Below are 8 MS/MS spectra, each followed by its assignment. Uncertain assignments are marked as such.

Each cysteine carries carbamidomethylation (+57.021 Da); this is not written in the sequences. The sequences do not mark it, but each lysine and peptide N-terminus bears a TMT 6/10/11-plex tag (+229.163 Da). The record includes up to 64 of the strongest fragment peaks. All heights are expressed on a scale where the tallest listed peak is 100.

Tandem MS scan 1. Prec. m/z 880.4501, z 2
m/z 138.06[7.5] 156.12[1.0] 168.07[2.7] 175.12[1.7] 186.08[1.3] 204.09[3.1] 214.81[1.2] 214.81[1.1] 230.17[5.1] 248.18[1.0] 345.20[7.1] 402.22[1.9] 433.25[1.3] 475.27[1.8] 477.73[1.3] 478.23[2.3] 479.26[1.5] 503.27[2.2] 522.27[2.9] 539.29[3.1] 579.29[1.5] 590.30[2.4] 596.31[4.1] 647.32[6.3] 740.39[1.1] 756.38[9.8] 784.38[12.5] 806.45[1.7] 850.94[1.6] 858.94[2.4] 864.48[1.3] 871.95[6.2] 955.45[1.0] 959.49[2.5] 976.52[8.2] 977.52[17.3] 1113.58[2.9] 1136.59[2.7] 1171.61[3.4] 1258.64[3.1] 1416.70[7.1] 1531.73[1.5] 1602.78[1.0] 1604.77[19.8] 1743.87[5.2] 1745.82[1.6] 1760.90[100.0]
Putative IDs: {"DGTSGHP(ox)GPIGPP(ox)GPR": "moderate, 65%", "another sequence or form": "very low, 35%"}
Observed mass: 1758.886 Da
Annotated peaks: 175.12: y1 | 230.17: tag ion | 345.20: b1 | 402.22: b2 | 475.27: a3 | 477.73: b8^2 | 503.27: b3 | 522.27: y5-NH3 | 539.29: y5 | 579.29: y6-NH3 | 590.30: b4 | 596.31: y6 | 647.32: b5 | 756.38: a6 | 784.38: b6 | 806.45: y8 | 959.49: y10-NH3 | 976.52: y10 | 1113.58: y11

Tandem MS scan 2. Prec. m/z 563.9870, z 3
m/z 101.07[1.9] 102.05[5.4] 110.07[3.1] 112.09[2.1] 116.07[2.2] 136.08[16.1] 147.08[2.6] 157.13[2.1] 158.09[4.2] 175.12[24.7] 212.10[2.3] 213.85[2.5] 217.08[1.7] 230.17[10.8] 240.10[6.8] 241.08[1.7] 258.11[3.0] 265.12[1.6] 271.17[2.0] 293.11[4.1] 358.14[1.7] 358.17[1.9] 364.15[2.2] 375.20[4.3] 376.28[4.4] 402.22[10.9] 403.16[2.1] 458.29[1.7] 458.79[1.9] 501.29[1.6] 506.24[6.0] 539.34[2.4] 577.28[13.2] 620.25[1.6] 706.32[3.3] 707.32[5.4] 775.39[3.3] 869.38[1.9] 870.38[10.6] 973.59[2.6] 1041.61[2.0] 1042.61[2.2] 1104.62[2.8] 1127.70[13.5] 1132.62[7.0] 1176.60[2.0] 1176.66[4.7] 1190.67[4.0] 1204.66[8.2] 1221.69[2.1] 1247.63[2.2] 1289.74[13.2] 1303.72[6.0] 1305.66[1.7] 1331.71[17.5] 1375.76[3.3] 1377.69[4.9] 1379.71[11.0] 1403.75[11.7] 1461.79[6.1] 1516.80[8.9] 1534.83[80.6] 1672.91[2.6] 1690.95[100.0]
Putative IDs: {"GDVGKGCAQALR": "very high, 99%"}
PTMs: only the fixed ones | Error: -0.4 ppm | Observed mass: 1688.939 Da | Peptide ends: one end was not made by the enzyme
Annotated peaks: 101.07: immonium Q | 112.09: immonium R-NH3 | 158.09: y1-NH3 | 175.12: y1 | 230.17: tag ion | 271.17: y2-NH3 | 402.22: b2 | 458.29: b5^2 | 458.79: b5^2 isotope | 501.29: b3 | 775.39: y7 | 1104.62: a7 | 1132.62: b7 | 1303.72: a9 | 1331.71: b9 | 1403.75: y11

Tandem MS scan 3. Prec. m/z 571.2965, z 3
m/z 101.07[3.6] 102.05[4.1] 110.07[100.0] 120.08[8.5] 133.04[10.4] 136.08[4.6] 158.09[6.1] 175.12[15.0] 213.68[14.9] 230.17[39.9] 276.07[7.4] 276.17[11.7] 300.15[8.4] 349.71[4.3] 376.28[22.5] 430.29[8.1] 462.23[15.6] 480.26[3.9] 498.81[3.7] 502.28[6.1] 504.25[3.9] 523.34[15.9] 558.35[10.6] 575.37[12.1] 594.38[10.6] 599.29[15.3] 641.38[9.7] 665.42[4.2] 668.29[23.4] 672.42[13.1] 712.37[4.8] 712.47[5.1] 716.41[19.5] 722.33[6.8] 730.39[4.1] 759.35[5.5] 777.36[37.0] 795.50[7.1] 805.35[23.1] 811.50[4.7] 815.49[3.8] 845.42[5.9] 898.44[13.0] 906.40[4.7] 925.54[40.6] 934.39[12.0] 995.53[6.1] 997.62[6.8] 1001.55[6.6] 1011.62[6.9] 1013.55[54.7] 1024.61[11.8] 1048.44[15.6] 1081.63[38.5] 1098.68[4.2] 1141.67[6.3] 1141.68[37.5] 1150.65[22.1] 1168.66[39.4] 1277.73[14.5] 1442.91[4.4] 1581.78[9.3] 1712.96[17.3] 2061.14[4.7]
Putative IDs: {"RAPSVANVGSHCDL": "low, 45%", "another sequence or form": "low, 55%"}
Observed mass: 1710.868 Da
Annotated peaks: 110.07: immonium H | 133.04: immonium C(cam) | 230.17: tag ion | 811.50: b6 | 925.54: b7 | 1024.61: b8 | 1081.63: b9 | 1150.65: b10-H2O | 1168.66: b10

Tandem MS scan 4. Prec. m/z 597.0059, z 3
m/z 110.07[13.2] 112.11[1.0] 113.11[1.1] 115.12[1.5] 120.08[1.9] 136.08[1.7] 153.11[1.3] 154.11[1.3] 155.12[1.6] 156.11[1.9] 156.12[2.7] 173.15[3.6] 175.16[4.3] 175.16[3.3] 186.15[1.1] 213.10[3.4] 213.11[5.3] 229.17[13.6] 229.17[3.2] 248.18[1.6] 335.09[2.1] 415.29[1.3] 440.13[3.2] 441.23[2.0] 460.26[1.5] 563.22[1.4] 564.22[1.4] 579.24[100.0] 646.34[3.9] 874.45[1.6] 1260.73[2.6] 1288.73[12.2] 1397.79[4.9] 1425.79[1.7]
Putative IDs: {"TEWLDGKHVVF": "low, 60%", "another sequence or form": "low, 40%"}
Observed mass: 1787.996 Da
Annotated peaks: 110.07: immonium H | 120.08: immonium F | 460.26: b2 | 646.34: b3 | 874.45: b5 | 1260.73: a7 | 1288.73: b7 | 1397.79: a8 | 1425.79: b8

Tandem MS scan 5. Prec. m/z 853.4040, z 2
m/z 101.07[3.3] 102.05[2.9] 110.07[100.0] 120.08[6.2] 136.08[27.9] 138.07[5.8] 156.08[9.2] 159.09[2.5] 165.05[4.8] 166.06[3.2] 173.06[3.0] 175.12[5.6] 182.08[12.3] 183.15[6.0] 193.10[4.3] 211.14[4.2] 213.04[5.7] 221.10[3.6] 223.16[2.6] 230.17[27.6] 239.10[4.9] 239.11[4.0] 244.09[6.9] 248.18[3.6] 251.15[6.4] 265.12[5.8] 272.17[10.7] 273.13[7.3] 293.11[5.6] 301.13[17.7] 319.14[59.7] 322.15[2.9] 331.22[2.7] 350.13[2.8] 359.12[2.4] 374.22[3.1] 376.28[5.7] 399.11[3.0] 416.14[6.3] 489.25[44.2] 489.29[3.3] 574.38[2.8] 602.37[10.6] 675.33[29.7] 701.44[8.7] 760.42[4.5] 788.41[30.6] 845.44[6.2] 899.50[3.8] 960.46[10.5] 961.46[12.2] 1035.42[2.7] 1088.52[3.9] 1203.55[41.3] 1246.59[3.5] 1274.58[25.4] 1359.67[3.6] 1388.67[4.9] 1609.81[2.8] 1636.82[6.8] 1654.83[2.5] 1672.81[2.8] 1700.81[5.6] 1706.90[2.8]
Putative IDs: {"GSDWLGDQDAIHY": "very high, 99%"}
PTMs: only the fixed ones | Error: -0.7 ppm | Observed mass: 1704.793 Da | Peptide ends: one end was not made by the enzyme
Annotated peaks: 101.07: immonium Q | 110.07: immonium H | 136.08: immonium Y | 159.09: immonium W | 173.06: int(GD) | 182.08: y1 | 223.16: int(IH-CO) | 230.17: tag ion | 244.09: int(DQ) | 251.15: int(IH) | 301.13: y2-H2O | 319.14: y2 | 359.12: int(DQD) | 374.22: b2 | 416.14: int(GDQD) | 489.25: b3 | 675.33: b4 | 760.42: a5 | 788.41: b5 | 845.44: b6 | 960.46: b7 | 961.46: b7 isotope | 1088.52: b8 | 1203.55: b9 | 1246.59: a10 | 1274.58: b10

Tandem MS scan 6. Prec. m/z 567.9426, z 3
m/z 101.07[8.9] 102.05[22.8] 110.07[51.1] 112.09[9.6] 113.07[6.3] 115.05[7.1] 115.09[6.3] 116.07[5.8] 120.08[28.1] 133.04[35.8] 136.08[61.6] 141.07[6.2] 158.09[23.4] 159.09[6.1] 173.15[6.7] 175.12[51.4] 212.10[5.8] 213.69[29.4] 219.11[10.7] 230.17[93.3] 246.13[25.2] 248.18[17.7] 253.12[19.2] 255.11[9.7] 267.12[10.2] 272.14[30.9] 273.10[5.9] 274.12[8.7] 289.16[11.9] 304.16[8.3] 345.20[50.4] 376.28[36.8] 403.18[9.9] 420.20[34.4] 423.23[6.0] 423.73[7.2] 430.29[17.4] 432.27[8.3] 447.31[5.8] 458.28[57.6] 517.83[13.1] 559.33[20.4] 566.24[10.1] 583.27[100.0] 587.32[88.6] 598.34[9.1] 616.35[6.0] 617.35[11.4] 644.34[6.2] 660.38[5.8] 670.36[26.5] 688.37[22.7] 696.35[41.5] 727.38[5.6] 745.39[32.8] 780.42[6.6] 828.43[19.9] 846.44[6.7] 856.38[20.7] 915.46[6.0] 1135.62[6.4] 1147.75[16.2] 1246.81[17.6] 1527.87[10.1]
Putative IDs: {"DLETGTCIYMNR": "very high, 99%"}
PTMs: only the fixed ones | Error: -0.3 ppm | Observed mass: 1700.806 Da | Peptide ends: one end was not made by the enzyme
Annotated peaks: 102.05: immonium E | 112.09: immonium R-NH3 | 133.04: immonium C(cam) | 136.08: immonium Y | 158.09: y1-NH3 | 175.12: y1 | 230.17: tag ion | 246.13: int(CI-CO) | 272.14: y2-NH3 | 274.12: int(CI) | 289.16: y2 | 345.20: b1 | 403.18: y3-NH3 | 420.20: y3 | 430.29: a2 | 458.28: b2 | 559.33: a3 | 566.24: y4-NH3 | 583.27: y4 | 587.32: b3 | 660.38: a4 | 670.36: b4-H2O | 688.37: b4 | 696.35: y5 | 727.38: b5-H2O | 745.39: b5 | 828.43: b6-H2O | 846.44: b6 | 856.38: y6

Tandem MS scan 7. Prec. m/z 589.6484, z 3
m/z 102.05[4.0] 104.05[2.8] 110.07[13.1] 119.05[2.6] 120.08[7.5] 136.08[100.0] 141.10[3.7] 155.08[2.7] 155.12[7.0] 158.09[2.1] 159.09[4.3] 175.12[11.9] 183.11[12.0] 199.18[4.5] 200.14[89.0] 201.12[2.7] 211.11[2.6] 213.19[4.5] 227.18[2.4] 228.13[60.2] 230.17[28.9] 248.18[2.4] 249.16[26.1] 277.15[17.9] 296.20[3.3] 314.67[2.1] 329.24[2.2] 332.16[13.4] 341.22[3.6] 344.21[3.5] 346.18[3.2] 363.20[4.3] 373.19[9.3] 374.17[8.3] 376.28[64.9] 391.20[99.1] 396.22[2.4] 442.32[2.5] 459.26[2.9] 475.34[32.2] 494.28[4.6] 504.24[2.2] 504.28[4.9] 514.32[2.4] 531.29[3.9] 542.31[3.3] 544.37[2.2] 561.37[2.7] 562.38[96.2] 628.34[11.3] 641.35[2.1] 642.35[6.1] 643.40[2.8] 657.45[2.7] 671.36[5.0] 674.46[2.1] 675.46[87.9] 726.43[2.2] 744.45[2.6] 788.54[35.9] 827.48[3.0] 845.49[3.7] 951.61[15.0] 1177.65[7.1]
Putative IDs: {"VLSGGTTMYPGIADR": "high, 90%"}
PTMs: only the fixed ones | Error: -0.1 ppm | Observed mass: 1765.923 Da | Peptide ends: one end was not made by the enzyme
Annotated peaks: 104.05: immonium M | 136.08: immonium Y | 158.09: y1-NH3 | 175.12: y1 | 230.17: tag ion | 314.67: y6^2 | 329.24: b1 | 442.32: b2 | 531.29: y5 | 628.34: y6 | 643.40: b5 | 726.43: b6-H2O | 744.45: b6 | 827.48: b7-H2O | 845.49: b7

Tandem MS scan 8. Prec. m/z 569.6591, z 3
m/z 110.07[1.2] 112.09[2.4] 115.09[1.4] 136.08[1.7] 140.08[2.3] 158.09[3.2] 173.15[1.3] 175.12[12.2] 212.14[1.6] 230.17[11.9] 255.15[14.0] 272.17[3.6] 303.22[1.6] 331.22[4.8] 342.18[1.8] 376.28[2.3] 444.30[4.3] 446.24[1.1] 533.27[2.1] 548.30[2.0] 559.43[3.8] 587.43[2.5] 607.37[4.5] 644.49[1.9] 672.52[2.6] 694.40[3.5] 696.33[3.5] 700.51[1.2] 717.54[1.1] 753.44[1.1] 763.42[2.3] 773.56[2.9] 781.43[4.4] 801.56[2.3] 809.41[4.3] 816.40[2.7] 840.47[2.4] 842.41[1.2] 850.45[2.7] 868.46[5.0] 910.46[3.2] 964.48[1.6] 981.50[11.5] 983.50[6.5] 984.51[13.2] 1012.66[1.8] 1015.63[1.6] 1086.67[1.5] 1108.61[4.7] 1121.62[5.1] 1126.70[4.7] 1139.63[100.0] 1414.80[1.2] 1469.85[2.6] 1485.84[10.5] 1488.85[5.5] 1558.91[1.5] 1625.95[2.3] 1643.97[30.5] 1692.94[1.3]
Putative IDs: {"KITM(ox)QNLNDR": "very low, 30%", "KLTM(ox)QNLNDR": "very low, 10%", "another sequence or form": "low, 60%"}
Observed mass: 1705.955 Da
Annotated peaks for the leading candidate: 112.09: immonium R-NH3 | 158.09: y1-NH3 | 175.12: y1 | 230.17: tag ion | 559.43: a1 | 587.43: b1 | 672.52: a2 | 700.51: b2 | 773.56: a3 | 801.56: b3 | 842.41: y7-CH4SO | 1012.66: b5-CH4SO | 1126.70: b6-CH4SO

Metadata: Species: Homo sapiens. Digestion was done with trypsin. The measurements were made on Q Exactive HF-X. Charge deconvolution was applied to those fragments whose charge was readable.